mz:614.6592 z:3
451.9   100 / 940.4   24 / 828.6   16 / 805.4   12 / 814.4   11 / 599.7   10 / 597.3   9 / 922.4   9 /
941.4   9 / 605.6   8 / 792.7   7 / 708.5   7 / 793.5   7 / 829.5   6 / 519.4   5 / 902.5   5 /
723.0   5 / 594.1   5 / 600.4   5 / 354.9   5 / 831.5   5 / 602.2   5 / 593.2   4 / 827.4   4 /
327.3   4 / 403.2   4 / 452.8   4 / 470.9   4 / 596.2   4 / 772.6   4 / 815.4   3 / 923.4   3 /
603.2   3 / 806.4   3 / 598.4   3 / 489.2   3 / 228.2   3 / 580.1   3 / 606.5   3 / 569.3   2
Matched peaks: 403.2 y7(2+), 451.9 y8(2+), 519.4 b10(2+), 569.3 b6, 708.5 y6, 805.4 y7, 806.4 y7+i, 827.4 b8, 828.6 y15(2+), 902.5 y8, 922.4 b9-18, 923.4 b9-18+i, 940.4 b9, 941.4 b9+i
Match: SVAPVDEELPPPPPELR (firm, 99%)
Calculated monoisotopic mass: 1840.9571 Da
Matched intensity: 61%

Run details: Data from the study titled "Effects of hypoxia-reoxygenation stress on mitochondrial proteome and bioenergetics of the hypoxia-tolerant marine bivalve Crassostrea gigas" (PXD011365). Origin (species): Magallana gigas. The digest was prepared with trypsin. Peptide fragmentation: CID. Fragment tolerance: 0.5 m/z.